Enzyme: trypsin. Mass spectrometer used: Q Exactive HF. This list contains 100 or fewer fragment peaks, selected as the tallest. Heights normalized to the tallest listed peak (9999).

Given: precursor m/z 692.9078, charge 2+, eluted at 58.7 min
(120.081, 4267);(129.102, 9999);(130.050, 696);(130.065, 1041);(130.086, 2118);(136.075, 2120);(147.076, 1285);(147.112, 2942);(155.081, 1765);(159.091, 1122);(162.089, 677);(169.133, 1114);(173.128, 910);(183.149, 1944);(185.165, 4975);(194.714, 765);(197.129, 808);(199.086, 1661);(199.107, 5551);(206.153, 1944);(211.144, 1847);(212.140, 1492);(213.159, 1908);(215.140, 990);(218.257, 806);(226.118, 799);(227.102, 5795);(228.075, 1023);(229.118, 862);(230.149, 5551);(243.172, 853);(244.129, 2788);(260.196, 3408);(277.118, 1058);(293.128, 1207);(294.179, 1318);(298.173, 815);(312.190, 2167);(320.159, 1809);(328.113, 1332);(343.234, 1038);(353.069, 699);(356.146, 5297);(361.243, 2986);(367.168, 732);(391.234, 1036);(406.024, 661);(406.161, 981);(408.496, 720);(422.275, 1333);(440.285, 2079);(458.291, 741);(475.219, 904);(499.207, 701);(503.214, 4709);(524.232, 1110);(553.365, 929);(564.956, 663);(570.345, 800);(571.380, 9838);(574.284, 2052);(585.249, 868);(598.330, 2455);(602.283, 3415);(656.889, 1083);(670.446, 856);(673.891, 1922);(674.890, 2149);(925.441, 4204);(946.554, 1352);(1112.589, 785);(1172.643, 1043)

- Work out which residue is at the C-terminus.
  L/I (leucine or isoleucine).

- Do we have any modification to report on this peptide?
  No, nothing to report.

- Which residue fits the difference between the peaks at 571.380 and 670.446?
  Between the peaks lies a gap of 99.066, matching valine (V), for which the residue mass is 99.068.

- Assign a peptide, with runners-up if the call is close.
  IVPEEFVPITKL
Confidence: very high, 99%

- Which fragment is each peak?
  260.196,y2
361.243,y3
571.380,y5
670.446,y6
946.554,y8
1172.643,y10
213.159,b2
243.172,y2-NH3
343.234,y3-H2O
553.365,y5-H2O
185.165,a2
294.179,internal-PIT-H2O
312.190,internal-PIT
356.146,internal-PEE
406.161,internal-EEF
440.285,internal-PITK
503.214,internal-PEEF
602.283,internal-PEEFV
120.081,immonium F

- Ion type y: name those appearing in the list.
  y2, y3, y5, y6, y8 and y10.

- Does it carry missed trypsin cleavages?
  1, after K11.